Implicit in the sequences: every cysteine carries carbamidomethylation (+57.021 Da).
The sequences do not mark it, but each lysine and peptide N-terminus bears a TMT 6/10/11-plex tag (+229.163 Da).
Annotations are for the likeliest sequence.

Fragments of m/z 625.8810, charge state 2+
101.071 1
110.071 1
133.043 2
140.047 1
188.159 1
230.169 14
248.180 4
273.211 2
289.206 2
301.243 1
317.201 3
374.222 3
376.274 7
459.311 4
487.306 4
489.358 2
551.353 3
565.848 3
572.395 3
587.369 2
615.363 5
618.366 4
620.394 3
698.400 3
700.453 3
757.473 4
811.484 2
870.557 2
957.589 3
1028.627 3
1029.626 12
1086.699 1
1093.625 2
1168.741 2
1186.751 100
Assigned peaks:
m/z 101.07: Q immonium
m/z 230.17: intact tag
m/z 289.21: a1
m/z 317.20: b1
m/z 374.22: b2
m/z 376.27: y1
m/z 459.31: a3
m/z 487.31: b3
m/z 489.36: y2
m/z 572.40: y3-64
m/z 587.37: a4
m/z 615.36: b4
m/z 698.40: b5-64
m/z 700.45: y4-64
m/z 811.48: b6-64
m/z 870.56: y6-64
Candidate: SGIQM[Oxidation]IK
Confidence: fairly high
Modified residues: oxidation on M5
Formula: C49[13C]8H101N11[15N]2O15S
Monoisotopic mass: 1249.7470 Da
Precursor mass error: +0.4 ppm
Intensity explained: 28%
Cleavages seen: 6 of 6
Observed mass: 1249.747 Da
Order not fixed by the main ion series: none

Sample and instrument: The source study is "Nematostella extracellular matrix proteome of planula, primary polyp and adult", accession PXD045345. Biological source: Nematostella vectensis. Sample details: material: decellularized mesoglea (extracellular matrix). Enzyme: trypsin. Which instrument? Q Exactive.